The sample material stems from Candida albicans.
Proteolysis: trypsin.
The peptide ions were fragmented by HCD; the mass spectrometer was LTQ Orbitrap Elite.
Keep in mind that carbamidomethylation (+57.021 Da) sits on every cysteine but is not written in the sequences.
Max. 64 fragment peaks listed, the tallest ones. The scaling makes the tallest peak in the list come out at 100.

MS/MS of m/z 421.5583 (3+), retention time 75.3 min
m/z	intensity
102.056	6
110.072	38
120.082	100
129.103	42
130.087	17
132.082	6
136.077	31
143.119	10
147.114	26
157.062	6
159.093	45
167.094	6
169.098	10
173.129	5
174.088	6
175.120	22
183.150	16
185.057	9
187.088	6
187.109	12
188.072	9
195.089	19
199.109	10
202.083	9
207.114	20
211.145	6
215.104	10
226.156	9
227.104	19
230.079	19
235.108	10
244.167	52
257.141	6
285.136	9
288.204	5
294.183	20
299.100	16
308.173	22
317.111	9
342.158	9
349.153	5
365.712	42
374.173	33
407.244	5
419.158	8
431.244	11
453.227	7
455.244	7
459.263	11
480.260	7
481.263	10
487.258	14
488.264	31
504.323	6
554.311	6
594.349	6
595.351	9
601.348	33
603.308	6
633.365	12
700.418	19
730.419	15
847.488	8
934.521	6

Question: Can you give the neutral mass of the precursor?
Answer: The calculation (m/z − 1.00728) × 3 returns 1261.653 Da.

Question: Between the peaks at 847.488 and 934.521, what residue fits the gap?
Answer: The match is serine (S): gap 87.033, residue mass 87.032.

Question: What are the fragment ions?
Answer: {"147.114": "y1 +K", "294.183": "y2 +F", "431.244": "y3 +H", "488.264": "y4 +G", "601.348": "y5 +L", "700.418": "y6 +V", "847.488": "y7 +F", "934.521": "y8 +S", "215.104": "b2 +VD", "129.103": "y1-H2O", "130.087": "y1-NH3", "187.109": "a2", "299.100": "int. DNS-H2O", "308.173": "int. LGH", "317.111": "int. DNS", "342.158": "int. GHF", "349.153": "int. NSF", "407.244": "int. VLGH", "455.244": "int. LGHF", "110.072": "H immonium", "120.082": "F immonium"}

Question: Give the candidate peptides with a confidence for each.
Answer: VDNSFVLGHFK
Match confidence: high
Likely interfering peptide: LPEFIPK [z=2] - b2 211.145, y2 244.167, b4 487.258, y4 504.323, y5 633.365, y6 730.419